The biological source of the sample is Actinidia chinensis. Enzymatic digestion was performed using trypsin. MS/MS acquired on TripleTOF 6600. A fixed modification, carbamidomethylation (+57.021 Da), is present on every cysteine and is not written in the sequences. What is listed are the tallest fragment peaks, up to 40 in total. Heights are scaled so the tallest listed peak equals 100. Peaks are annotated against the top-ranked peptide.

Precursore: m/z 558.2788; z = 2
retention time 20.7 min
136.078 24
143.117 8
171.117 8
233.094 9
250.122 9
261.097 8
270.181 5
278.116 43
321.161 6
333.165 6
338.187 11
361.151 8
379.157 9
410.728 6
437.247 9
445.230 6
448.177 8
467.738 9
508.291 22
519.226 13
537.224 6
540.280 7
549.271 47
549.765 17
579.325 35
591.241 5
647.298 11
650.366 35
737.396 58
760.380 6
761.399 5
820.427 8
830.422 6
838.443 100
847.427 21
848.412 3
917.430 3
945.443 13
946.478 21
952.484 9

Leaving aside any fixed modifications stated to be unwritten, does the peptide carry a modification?
None.

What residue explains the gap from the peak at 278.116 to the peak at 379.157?
Spacing 101.041 -> threonine (T), residue mass 101.048.

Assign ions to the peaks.
136.078 immonium Y | 250.122 a2 | 278.116 b2 | 321.161 y2-NH3 | 338.187 y2 | 361.151 b3-H2O | 379.157 b3 | 437.247 y3 | 448.177 b4-H2O | 467.738 y9-H2O(2+) | 508.291 y4 | 519.226 b5-H2O | 537.224 b5 | 549.271 parent-H2O(2+) | 549.765 parent-NH3(2+) | 579.325 y5 | 591.241 b6-NH3 | 650.366 y6 | 737.396 y7 | 820.427 y8-H2O | 838.443 y8 | 952.484 y9

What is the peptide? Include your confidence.
YNTSAAAVYR - 0.99

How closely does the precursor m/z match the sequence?
Theoretical m/z = 558.2776, thus error = +2.1 ppm.

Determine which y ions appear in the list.
y2, y3, y4, y5, y6, y7, y8 and y9.

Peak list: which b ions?
b2, b3 and b5.